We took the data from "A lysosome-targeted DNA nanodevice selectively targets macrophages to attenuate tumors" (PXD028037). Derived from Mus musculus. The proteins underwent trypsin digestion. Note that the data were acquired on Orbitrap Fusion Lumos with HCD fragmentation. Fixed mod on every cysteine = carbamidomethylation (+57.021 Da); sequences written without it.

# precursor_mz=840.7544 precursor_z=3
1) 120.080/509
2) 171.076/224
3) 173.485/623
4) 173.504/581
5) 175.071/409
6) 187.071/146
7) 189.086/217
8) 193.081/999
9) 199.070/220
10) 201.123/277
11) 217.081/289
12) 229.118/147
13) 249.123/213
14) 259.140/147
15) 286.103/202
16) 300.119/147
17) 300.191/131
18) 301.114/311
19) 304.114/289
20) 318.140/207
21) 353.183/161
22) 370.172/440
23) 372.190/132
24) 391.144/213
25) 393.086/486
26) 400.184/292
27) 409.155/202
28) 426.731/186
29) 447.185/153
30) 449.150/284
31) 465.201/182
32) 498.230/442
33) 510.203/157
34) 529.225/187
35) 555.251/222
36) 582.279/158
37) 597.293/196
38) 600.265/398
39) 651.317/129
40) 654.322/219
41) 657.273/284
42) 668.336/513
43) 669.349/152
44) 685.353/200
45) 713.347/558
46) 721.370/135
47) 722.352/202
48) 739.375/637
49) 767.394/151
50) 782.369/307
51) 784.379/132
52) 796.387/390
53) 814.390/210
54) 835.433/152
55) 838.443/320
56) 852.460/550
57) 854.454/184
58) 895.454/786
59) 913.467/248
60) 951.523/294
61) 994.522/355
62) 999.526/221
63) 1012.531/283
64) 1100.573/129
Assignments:
  193.08 y2 +SS
  409.16 y4 +SE
  510.20 y5 +T
  657.27 y6 +F
  301.11 b4
  400.18 b5 +V
  529.23 b6 +E
  600.27 b7 +A
  713.35 b8 +L
  814.39 b9 +T
  913.47 b10 +V
  1012.53 b11 +V
  175.07 y2-H2O
  304.11 y3-H2O
  391.14 y4-H2O
  796.39 b9-H2O
  895.45 b10-H2O
  994.52 b11-H2O
  372.19 a5
  685.35 a8
  300.19 int(TVV)
  370.17 int(PSGQ)
  465.20 int(FTSE)
  498.23 int(PSGQQ)
  555.25 int(PSGQQG)
  120.08 imm(F)
Call: GGGEVEALTVVPSGQQGLAIFTSESS
Certainty: probable, 90%
PTMs: none
Theoretical neutral mass: 2519.2391 Da
Precursor error: +0.9 ppm
Bonds covered: 12 of 25
Taxon: Mus musculus
Measured neutral mass: 2519.241 Da
Residues the ladder does not order: G1-E4, P12-I20, S23-E24